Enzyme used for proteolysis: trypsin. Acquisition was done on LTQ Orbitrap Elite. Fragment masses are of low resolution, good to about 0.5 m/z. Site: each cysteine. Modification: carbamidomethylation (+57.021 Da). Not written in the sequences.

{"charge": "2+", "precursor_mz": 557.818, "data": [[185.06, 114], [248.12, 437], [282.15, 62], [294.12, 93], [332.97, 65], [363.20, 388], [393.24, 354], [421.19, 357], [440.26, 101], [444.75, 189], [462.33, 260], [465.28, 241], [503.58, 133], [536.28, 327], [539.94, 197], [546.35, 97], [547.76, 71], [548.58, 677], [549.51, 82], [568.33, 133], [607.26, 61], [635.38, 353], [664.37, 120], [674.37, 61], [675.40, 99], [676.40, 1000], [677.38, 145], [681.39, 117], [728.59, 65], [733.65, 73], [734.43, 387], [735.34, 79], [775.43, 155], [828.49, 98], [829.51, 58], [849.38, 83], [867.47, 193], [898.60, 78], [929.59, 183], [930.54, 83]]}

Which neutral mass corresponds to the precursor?
From (m/z − 1.00728) × 2 we get 1113.621 Da.

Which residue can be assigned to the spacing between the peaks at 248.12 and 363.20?
The gap amounts to 115.08; the matching residue is aspartate (D) at residue mass 115.03.

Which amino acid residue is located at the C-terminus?
K = lysine.

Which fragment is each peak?
m/z 676.40: y6
m/z 548.58: p-H2O 2+
m/z 248.12: y2
m/z 363.20: y3
m/z 734.43: b7-H2O
m/z 421.19: b4-H2O
m/z 635.38: b6-H2O
m/z 536.28: b5-H2O
m/z 462.33: y4
m/z 867.47: b8
m/z 444.75: y8 2+
m/z 775.43: y7
m/z 677.38: y6 13C
m/z 849.38: b8-H2O
m/z 735.34: b7-H2O 13C

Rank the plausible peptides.
EPLVDVVDPK[Label:2H(4)]
Assignment confidence: 0.99
Competing matches: nothing close

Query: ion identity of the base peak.
Peak at m/z 676.40, assigned y6: the last 6 residues (DVVDPK), charge 1+.

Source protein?
Protein arginine N-methyltransferase 1 (PRMT1, Q99873), residues 234 to 243.

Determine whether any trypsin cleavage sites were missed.
Missed sites: 0.

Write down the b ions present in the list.
b8.